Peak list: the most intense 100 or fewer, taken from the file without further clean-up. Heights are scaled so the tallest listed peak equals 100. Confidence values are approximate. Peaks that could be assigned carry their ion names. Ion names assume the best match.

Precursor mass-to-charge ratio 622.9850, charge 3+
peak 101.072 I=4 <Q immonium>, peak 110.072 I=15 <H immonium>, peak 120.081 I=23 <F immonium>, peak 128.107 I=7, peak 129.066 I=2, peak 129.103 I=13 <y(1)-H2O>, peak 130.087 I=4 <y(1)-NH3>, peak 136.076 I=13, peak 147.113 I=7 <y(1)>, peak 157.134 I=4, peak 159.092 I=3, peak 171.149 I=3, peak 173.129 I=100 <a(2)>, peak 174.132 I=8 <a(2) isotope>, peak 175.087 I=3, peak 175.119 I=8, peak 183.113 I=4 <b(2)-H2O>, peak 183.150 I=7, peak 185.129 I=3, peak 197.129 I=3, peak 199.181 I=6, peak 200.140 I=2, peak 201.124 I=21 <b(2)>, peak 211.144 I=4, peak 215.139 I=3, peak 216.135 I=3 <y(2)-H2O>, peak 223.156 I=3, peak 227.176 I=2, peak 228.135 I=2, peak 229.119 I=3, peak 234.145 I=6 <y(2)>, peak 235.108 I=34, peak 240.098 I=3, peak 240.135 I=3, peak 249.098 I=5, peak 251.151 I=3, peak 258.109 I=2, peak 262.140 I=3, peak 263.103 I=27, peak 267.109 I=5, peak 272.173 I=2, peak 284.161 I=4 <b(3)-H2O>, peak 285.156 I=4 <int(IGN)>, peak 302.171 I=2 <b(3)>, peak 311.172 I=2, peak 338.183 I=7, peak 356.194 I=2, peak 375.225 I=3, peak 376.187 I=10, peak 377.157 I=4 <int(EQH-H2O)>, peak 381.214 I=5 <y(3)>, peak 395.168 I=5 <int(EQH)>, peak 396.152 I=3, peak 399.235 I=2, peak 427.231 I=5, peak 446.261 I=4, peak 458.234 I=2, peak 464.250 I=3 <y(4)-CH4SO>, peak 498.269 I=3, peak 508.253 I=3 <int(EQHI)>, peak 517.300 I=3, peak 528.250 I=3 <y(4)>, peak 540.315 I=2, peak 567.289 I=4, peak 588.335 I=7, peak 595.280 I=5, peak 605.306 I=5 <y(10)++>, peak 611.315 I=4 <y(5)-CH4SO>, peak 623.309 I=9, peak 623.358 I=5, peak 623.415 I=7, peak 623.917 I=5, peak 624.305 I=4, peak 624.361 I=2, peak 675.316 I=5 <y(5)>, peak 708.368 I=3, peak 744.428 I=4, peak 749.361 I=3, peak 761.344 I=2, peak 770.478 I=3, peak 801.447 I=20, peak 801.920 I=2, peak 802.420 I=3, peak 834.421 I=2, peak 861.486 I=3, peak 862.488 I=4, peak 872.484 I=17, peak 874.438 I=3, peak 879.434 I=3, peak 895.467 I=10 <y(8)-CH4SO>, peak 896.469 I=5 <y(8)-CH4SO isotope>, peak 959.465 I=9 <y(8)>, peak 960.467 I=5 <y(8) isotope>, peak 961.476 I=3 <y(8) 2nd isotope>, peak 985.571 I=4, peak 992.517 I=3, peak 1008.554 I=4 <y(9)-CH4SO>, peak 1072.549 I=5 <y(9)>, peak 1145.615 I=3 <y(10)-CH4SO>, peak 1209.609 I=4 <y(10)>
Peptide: SITVEQHIGNIFM[+15.9949]FSK
Confidence in the match: almost certain
PTMs: oxidation on M13; Formula: C84H131N21O25S; Precursor mass error: -0.7 ppm; Bond coverage: 10 of 15; Protein match: Thioredoxin-related transmembrane protein 2 (TMX2, Q9Y320); Organism: Homo sapiens; Observed mass: 1865.933 Da; Order not shown by the fragments: S1-I2, V4-Q6, G9-I11

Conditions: Recorded for this sample: material: SDS-PAGE gel band of immunoprecipitate; treatment: immunoprecipitation with monoclonal antibody; extract: antibody pull-down, in-gel digest. The proteins underwent trypsin digestion. The peptide ions were fragmented by HCD.